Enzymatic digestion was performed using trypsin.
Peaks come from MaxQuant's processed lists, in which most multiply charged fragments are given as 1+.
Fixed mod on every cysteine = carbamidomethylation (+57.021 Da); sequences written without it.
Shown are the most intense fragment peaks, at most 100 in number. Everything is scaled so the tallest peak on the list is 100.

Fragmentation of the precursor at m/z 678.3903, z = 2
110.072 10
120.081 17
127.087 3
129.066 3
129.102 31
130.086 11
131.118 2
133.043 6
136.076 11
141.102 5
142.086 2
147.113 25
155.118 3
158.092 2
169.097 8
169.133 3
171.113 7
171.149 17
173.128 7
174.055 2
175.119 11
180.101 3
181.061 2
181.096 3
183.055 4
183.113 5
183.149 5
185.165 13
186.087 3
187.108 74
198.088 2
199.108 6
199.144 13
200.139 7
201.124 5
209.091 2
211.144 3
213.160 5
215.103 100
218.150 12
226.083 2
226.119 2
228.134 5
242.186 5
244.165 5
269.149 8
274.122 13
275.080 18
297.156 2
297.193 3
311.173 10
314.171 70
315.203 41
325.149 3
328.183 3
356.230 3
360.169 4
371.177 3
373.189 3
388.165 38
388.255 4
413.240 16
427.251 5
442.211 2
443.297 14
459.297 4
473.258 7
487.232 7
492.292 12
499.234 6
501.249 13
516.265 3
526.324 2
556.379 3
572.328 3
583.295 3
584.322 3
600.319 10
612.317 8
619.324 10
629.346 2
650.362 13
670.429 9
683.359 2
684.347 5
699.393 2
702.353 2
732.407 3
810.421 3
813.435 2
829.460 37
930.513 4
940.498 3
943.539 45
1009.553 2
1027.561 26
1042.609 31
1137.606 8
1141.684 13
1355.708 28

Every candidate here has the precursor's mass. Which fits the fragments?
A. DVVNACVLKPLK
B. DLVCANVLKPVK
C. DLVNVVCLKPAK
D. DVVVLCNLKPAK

Best fit: D
Matched ions (b and y): 5 for A, 2 for B, 6 for C and 13 for D.

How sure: 99%
Annotation:
y1 147.113
y2 218.150
y3 315.203
y4 443.297
y5 556.379
y6 670.429
y8 943.539
y9 1042.609
y10 1141.684
b2 215.103
b3 314.171
b4 413.240
b5 526.324
y1-H2O 129.102
y1-NH3 130.086
y2-H2O 200.139
y2-NH3 201.124
y3-H2O 297.193
y7-NH3 813.435
a2 187.108
internal-PA-CO 141.102
internal-PA 169.097
internal-VV-CO 171.149
internal-VL-CO 185.165
internal-VV 199.144
internal-VL 213.160
internal-NL 228.134
internal-LK 242.186
internal-LC 274.122
internal-CN 275.080
internal-NLK 356.230
internal-VLC 373.189
internal-LCN 388.165
internal-VLCN 487.232
internal-LCNL 501.249
imm(C(cam)) 133.043